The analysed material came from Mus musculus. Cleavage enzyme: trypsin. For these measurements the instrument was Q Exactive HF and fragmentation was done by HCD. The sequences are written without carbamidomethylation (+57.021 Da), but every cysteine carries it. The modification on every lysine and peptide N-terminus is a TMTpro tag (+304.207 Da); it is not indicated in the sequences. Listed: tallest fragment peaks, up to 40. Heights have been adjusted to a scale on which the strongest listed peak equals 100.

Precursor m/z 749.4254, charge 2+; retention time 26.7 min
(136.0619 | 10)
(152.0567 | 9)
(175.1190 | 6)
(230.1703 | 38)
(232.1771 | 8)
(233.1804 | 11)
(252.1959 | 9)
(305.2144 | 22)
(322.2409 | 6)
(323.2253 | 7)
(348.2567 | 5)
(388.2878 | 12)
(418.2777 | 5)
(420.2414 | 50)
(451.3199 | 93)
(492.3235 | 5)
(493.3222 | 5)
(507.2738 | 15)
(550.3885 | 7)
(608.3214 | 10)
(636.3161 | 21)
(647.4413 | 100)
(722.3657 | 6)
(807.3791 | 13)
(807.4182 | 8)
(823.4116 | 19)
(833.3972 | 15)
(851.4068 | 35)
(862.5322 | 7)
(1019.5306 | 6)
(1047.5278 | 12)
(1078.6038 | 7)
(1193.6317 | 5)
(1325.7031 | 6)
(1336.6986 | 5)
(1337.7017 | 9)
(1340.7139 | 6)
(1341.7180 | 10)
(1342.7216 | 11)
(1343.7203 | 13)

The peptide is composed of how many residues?
8 residues in total.

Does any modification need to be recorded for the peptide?
No, nothing to report.

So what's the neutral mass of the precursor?
First m/z − 1.00728, then × 2: 1496.836 Da.

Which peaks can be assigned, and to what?
451.3199 is y1; 550.3885 is y2; 647.4413 is y3; 862.5322 is y5; 1078.6038 is y7; 420.2414 is b1; 507.2738 is b2; 636.3161 is b3; 851.4068 is b5; 1047.5278 is b7; 833.3972 is b5-18; 608.3214 is a3; 823.4116 is a5; 1019.5306 is a7; 305.2144 is intact tag

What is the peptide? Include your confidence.
DSENTPVK
Certainty: very high

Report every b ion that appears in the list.
b1, b2, b3, b5 and b7.

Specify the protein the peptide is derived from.
SWI/SNF complex subunit SMARCC1 (Smarcc1, P97496), residues 393 to 400.

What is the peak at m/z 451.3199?
At m/z 451.3199: y1, corresponding to the last residue (K), charge 1+.